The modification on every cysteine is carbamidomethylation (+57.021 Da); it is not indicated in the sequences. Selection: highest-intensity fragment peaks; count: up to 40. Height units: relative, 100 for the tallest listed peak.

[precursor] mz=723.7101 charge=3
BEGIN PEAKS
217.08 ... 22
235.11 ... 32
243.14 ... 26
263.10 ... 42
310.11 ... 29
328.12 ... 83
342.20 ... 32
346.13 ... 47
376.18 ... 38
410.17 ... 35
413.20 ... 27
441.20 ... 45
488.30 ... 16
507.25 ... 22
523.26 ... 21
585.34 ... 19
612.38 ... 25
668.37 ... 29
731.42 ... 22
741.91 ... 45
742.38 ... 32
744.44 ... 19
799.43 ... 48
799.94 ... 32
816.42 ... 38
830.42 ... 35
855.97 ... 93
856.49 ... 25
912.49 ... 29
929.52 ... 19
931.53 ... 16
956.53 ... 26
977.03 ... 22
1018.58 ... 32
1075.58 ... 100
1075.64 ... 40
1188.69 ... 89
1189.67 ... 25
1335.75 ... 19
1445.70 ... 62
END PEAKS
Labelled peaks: 731.42 [y6]; 931.53 [y8]; 1018.58 [y9]; 1075.58 [y10]; 1188.69 [y11]; 1335.75 [y12]; 741.91 [y13++]; 799.43 [y14++]; 855.97 [y15++]; 912.49 [y16++]; 977.03 [y17++]; 217.08 [b2]; 346.13 [b3]; 328.12 [b3-H2O]; 441.20 [b4-H2O]; 235.11 [internal DF-CO]; 263.10 [internal DF]; 342.20 [internal IID]; 410.17 [internal DFF]; 523.26 [internal IDFF]
First choice: ESEIIDFFLGSSLKDEVLK [90%]
Elemental formula: C99H157N21O33 | Error: -7.7 ppm | Intensity explained: 60% | Taxon: Oncorhynchus mykiss | Order taken from the database: E1-S2, S12-L13, K14-K19

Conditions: Origin (species): Oncorhynchus mykiss. Recorded for this sample: material: posterior intestinal mucosa; treatment: Yersinia ruckeri biotype 1 (CSF007-82) bath exposure; time: 3 days post exposure; extract: FASP tryptic digest. The protein sample was treated with trypsin for digestion. The experiment used TripleTOF 5600 as its mass spectrometer.